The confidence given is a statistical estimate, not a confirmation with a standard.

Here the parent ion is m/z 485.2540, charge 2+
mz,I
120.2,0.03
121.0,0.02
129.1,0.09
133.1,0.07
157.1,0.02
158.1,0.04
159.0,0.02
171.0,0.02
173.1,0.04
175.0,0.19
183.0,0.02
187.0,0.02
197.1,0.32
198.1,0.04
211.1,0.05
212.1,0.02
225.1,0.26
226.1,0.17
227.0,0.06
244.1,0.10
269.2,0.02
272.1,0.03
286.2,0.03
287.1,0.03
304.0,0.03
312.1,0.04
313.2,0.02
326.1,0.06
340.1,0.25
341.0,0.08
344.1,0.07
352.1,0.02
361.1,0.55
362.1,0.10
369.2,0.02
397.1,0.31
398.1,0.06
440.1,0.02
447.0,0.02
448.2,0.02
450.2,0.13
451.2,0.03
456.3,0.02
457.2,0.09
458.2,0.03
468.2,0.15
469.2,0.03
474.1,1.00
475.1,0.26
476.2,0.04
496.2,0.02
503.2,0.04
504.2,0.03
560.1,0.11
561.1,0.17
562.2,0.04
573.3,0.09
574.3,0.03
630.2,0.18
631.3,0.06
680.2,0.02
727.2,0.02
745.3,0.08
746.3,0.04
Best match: [-17.0265]-QLDGVLGER
Match confidence: 0.99
Also possible: none close
PTMs: ammonia loss on the N-terminus
Chemical formula: C41H68N12O15
Calculated mass: 968.4927 Da
Explained intensity: 71%
Bonds covered: 7 of 8
Source protein: Keratin, type II cytoskeletal 5 (Krt5, Q922U2)
Taxon: Mus musculus
Order not fixed by the main ion series: Q1-L2
Explained peaks: y1 (175.0), y2 (304.0), y3 (361.1), y4 (474.1), y5 (573.3), y6 (630.2), y7 (745.3), b2 (225.1), b3 (340.1), b4 (397.1), b5 (496.2), y1-H2O (157.1), y1-NH3 (158.1), y3-NH3 (344.1), y4-H2O (456.3), y4-NH3 (457.2), y7-H2O (727.2), a2 (197.1), a3 (312.1), a5 (468.2), y3 isotope (362.1), b4 isotope (398.1), y4-NH3 isotope (458.2), y4 isotope (475.1), y5 isotope (574.3), y6 isotope (631.3), y7 isotope (746.3)

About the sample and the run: The sample originates from Mus musculus. Instrument of acquisition: Orbitrap Fusion Lumos. MS2 resolution: low (0.5 m/z tolerance).